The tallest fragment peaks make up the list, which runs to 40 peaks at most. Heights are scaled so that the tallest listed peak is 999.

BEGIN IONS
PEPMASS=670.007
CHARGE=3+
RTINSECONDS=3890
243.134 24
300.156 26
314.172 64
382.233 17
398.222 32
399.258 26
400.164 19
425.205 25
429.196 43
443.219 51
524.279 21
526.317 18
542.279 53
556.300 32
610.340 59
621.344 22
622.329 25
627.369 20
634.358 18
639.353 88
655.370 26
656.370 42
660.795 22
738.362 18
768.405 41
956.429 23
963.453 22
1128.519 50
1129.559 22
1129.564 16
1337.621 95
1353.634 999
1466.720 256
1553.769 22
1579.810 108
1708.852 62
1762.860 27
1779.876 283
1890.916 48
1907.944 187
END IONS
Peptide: VEAELLPQC(pam)WEQINHK (confidence 99%)
Bonds covered: 9 of 15; Source protein: RAB11-binding protein RELCH (RELCH, Q9P260); Position in protein: 597-612; Protein's organism: Homo sapiens; Neutral mass: 2006.999 Da
What each peak is: EL internal (243.134), b3 (300.156), AEL internal (314.172), y3 (398.222), PQC(pam) internal (400.164), b4 (429.196), b5-H2O (524.279), b5 (542.279), y5-NH3 (622.329), a6 (627.369), y5 (639.353), b6 (655.370), y6 (768.405), y8 (1128.519), y10 (1353.634), y11 (1466.720), y12 (1579.810), y13 (1708.852), y14-NH3 (1762.860), y14 (1779.876), y15-H2O (1890.916)

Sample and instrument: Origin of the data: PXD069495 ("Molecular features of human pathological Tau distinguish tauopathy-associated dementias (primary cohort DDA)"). Sample from Homo sapiens. Experimental condition: material: cerebral cortex; clinical group: chronic traumatic encephalopathy; extract: sarkosyl-insoluble fraction. Digestion: trypsin. Measurements were performed with timsTOF Pro as the instrument.